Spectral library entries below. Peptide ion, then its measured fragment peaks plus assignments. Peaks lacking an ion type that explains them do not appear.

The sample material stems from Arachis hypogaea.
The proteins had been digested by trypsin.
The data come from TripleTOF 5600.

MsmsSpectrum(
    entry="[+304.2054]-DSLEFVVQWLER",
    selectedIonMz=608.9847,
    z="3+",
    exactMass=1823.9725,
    ms2=[
    (749.411, 1.00, "b4"),
    (603.333, 0.62, "y4"),
    (175.121, 0.61, "y1"),
    (731.394, 0.52, "y5"),
    (489.256, 0.40, "b2-H2O"),
    (830.475, 0.40, "y6"),
    (896.473, 0.39, "b5"),
    (714.377, 0.37, "y5-NH3"),
    (507.279, 0.37, "b2"),
    (1076.580, 0.37, "y8"),
    (620.370, 0.34, "b3"),
    (592.355, 0.32, "a3"),
    (159.090, 0.32, "immonium W"),
    (420.237, 0.29, "b1"),
    (287.138, 0.26, "y2-NH3"),
    (414.218, 0.22, "internal-VQW"),
    (479.283, 0.21, "a2"),
    (304.157, 0.20, "y2"),
    (305.211, 0.16, "tag ion"),
    (586.312, 0.16, "y4-NH3"),
    (158.094, 0.16, "y1-NH3"),
    (417.257, 0.16, "y3"),
    (428.242, 0.14, "internal-QWL"),
    (602.362, 0.13, "b3-H2O"),
    (732.388, 0.13, "y5 13C")
]
)
Probability correct: 99%

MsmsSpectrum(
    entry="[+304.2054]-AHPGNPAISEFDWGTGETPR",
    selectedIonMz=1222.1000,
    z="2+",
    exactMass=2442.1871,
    ms2=[
    (903.427, 1.00, "y8"),
    (513.313, 0.56, "b2"),
    (376.242, 0.43, "b1"),
    (485.314, 0.33, "a2"),
    (1062.578, 0.18, "b8"),
    (1213.077, 0.16, "precursor-H2O²⁺"),
    (1034.478, 0.16, "y19²⁺"),
    (1165.546, 0.15, "y10"),
    (717.350, 0.14, "y7"),
    (373.221, 0.13, "y3"),
    (1025.485, 0.13, "y19-H2O²⁺"),
    (1494.725, 0.10, "y13"),
    (406.182, 0.09, "internal-HPGN"),
    (781.429, 0.07, "b5"),
    (272.173, 0.06, "y2"),
    (110.071, 0.06, "immonium H"),
    (667.387, 0.06, "b4"),
    (1381.603, 0.06, "y12")
]
)
Probability correct: 99%

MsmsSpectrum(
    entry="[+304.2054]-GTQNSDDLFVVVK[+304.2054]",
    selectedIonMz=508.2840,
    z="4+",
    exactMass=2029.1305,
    ms2=[
    (451.311, 1.00, "y1"),
    (305.214, 0.59, "tag ion"),
    (550.380, 0.55, "y2"),
    (445.269, 0.46, "b2-H2O"),
    (1022.469, 0.44, "b7"),
    (362.236, 0.37, "b1"),
    (705.374, 0.35, "b4"),
    (1135.558, 0.33, "b8"),
    (591.342, 0.29, "b3"),
    (1005.420, 0.25, "b7-NH3"),
    (907.419, 0.18, "b6"),
    (649.463, 0.14, "y3"),
    (435.301, 0.13, "a2"),
    (318.090, 0.12, "internal-SDD"),
    (687.394, 0.11, "b4-H2O"),
    (434.283, 0.10, "y1-NH3")
]
)
Probability correct: 99%

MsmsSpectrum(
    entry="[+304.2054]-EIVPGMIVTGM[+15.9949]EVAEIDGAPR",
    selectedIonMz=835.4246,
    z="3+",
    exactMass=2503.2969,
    ms2=[
    (400.232, 1.00, "y4"),
    (931.512, 0.75, "b6"),
    (547.334, 0.62, "b2"),
    (646.421, 0.58, "b3"),
    (828.420, 0.48, "y8"),
    (305.212, 0.45, "tag ion"),
    (757.377, 0.44, "y7"),
    (255.146, 0.40, "y2-NH3"),
    (800.490, 0.37, "b5"),
    (175.118, 0.36, "y1"),
    (434.245, 0.36, "b1"),
    (927.483, 0.36, "y9"),
    (628.331, 0.33, "y6"),
    (903.516, 0.33, "a6"),
    (383.188, 0.32, "y4-NH3"),
    (1044.617, 0.31, "b7"),
    (1056.525, 0.30, "y10"),
    (158.094, 0.30, "y1-NH3")
]
)
Probability correct: 98%

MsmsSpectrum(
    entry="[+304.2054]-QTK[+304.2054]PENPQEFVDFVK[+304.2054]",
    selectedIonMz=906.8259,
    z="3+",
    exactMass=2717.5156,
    ms2=[
    (451.319, 1.00, "y1"),
    (812.474, 0.67, "y4"),
    (1306.735, 0.56, "b6"),
    (433.273, 0.46, "b1"),
    (305.209, 0.44, "tag ion"),
    (966.609, 0.42, "b3"),
    (697.441, 0.38, "y3"),
    (355.164, 0.35, "internal-PQE"),
    (1660.882, 0.34, "b9"),
    (911.547, 0.29, "y5"),
    (766.437, 0.26, "b8²⁺"),
    (1002.547, 0.26, "b12-H2O²⁺"),
    (502.229, 0.25, "internal-PQEF"),
    (550.378, 0.23, "y2"),
    (341.141, 0.20, "internal-PEN"),
    (904.484, 0.18, "b10²⁺"),
    (702.405, 0.18, "b7²⁺"),
    (1058.625, 0.16, "y6"),
    (938.627, 0.16, "a3"),
    (1187.692, 0.16, "y7"),
    (1643.854, 0.16, "b9-NH3"),
    (954.021, 0.15, "b11²⁺"),
    (653.898, 0.15, "b6²⁺"),
    (954.508, 0.15, "b11²⁺ 13C"),
    (534.340, 0.15, "b2")
]
)
Probability correct: 99%

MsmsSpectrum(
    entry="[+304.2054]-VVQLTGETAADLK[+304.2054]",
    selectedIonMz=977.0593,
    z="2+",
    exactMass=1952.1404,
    ms2=[
    (305.214, 1.00, "tag ion"),
    (404.273, 0.96, "b1"),
    (451.316, 0.92, "y1"),
    (564.401, 0.57, "y2"),
    (631.401, 0.48, "b3"),
    (1031.606, 0.43, "b7"),
    (1108.624, 0.40, "y8"),
    (845.548, 0.37, "b5"),
    (679.417, 0.34, "y3"),
    (1389.784, 0.33, "b11"),
    (1209.659, 0.29, "y9"),
    (503.363, 0.27, "b2"),
    (821.502, 0.27, "y5"),
    (376.283, 0.23, "a1")
]
)
Probability correct: 99%